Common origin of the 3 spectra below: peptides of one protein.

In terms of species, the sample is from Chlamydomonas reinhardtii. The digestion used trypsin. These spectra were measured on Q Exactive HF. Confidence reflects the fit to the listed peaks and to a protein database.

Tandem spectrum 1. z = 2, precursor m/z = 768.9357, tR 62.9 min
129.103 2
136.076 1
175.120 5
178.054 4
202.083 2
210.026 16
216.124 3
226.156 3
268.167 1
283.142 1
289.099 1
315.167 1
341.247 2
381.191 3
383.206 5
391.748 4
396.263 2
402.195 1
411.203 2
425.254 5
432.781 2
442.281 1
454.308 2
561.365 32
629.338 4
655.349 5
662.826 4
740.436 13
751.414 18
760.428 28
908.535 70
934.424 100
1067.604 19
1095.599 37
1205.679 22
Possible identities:
1. NSLSARPAANLPGLR, probability 99%
Fragment ions: 175.120: y1, 442.281: y4, 740.436: y7, 908.535: y9, 202.083: b2, 315.167: b3, 402.195: b4, 629.338: b6, 1095.599: b11, 425.254: y4-NH3, 1205.679: y12-NH3, 1067.604: a11, 760.428: precursor-NH3²⁺, 268.167: internal LPG

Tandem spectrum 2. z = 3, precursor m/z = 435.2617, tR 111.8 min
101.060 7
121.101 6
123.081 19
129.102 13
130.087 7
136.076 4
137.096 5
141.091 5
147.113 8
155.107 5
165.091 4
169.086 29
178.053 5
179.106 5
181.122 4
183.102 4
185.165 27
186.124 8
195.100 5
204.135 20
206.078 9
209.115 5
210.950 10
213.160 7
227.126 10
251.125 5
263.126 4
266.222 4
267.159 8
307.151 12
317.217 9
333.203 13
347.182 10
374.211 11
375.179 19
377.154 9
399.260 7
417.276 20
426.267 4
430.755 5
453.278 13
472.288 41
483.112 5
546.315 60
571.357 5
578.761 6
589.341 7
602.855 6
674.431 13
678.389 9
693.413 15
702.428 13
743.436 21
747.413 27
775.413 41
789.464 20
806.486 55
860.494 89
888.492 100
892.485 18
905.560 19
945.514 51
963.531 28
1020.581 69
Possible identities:
1. VLADVLRGYLGK, probability 99%
Fragment ions: 147.113: y1, 204.135: y2, 317.217: y3, 693.413: y6, 806.486: y7, 905.560: y8, 453.278: y8²⁺, 1020.581: y9, 546.315: y10²⁺, 602.855: y11²⁺, 213.160: b2, 129.102: y1-H2O, 130.087: y1-NH3, 186.124: y2-H2O, 789.464: y7-NH3, 185.165: a2, 136.076: imm(Y)

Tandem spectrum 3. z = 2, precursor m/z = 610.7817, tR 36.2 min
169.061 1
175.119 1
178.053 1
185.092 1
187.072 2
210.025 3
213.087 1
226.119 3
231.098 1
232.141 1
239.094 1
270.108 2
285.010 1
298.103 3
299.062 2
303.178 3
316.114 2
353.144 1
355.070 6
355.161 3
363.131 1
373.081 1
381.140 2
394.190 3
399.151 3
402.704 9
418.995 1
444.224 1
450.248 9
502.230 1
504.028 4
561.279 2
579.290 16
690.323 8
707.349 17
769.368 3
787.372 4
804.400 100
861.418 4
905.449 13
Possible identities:
1. EGETPQEFAGR, probability 99%
Fragment ions: 175.119: y1, 232.141: y2, 303.178: y3, 450.248: y4, 579.290: y5, 707.349: y6, 804.400: y7, 402.704: y7²⁺, 905.449: y8, 187.072: b2, 316.114: b3, 561.279: y5-H2O, 690.323: y6-NH3, 787.372: y7-NH3, 394.190: y7-NH3²⁺, 444.224: y8-H2O²⁺, 169.061: b2-H2O, 298.103: b3-H2O, 399.151: b4-H2O, 213.087: internal ET-H2O, 226.119: internal PQ, 231.098: internal ET, 355.161: internal PQE, 502.230: internal PQEF

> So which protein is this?
Glycerol-3-phosphate acyltransferase (CHLRE_06g273250v5, H9CTH0).

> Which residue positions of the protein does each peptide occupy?
NSLSARPAANLPGLR (15-29), EGETPQEFAGR (351-361), VLADVLRGYLGK (400-411).

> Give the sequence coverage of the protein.
Sequence coverage: 38/456 residues, 8%.